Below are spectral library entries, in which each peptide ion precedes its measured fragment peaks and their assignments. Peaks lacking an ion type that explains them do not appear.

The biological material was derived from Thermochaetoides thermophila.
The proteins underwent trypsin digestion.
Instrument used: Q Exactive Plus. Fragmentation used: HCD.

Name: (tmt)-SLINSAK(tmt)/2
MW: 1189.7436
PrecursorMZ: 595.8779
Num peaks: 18
230.170 100 intact tag
289.207 11 a(1)
317.201 39 b(1)
376.275 36 y(1)
402.290 16 a(2)
430.285 52 b(2)
447.313 18 y(2)
515.373 9 a(3)
534.344 28 y(3)
543.370 44 b(3)
586.873 28 precursor-H2O^2
587.369 43 precursor-NH3^2
648.387 67 y(4)
657.413 23 b(4)
744.446 23 b(5)
761.471 44 y(5)
815.482 21 b(6)
874.555 29 y(6)
Estimated probability: 0.99

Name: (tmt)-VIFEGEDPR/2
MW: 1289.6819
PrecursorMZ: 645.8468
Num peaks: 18
175.118 9 y(1)
230.170 6 intact tag
254.160 2 y(2)-H2O
255.144 6 y(2)-NH3
272.171 100 y(2)
301.243 4 a(1)
329.238 11 b(1)
414.327 1 a(2)
442.321 10 b(2)
589.391 5 b(3)
690.438 1 a(4)
718.432 7 b(4)
775.453 2 b(5)
876.500 1 a(6)
904.496 5 b(6)
962.459 2 y(8)
1001.512 1 b(7)-H2O
1019.522 62 b(7)
Estimated probability: 0.99

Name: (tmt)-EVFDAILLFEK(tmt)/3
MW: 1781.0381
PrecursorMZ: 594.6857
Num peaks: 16
102.054 3 immonium E
120.080 35 immonium F
230.169 10 intact tag
359.212 4 b(1)
376.274 43 y(1)
458.280 6 b(2)
487.306 3 y(2)-H2O
505.317 49 y(2)
652.385 85 y(3)
720.375 40 b(4)
765.469 33 y(4)
791.411 100 b(5)
876.499 7 a(6)
878.555 11 y(5)
904.495 91 b(6)
1017.579 29 b(7)
Estimated probability: 0.99

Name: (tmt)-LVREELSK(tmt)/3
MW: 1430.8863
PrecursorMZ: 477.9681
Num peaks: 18
230.170 49 intact tag
299.714 16 b(3)^2
343.253 19 b(1)
355.722 6 b(4)-NH3^2
364.235 7 b(4)^2
376.274 36 y(1)
428.757 31 b(5)^2
442.322 21 b(2)
463.307 100 y(2)
471.965 8 precursor-H2O^3
528.817 7 b(7)^2
545.325 14 y(7)^2
576.390 49 y(3)
581.396 25 b(3)-NH3
705.434 19 y(4)
710.439 36 b(4)-NH3
834.474 15 y(5)
839.481 42 b(5)-NH3
Estimated probability: 0.99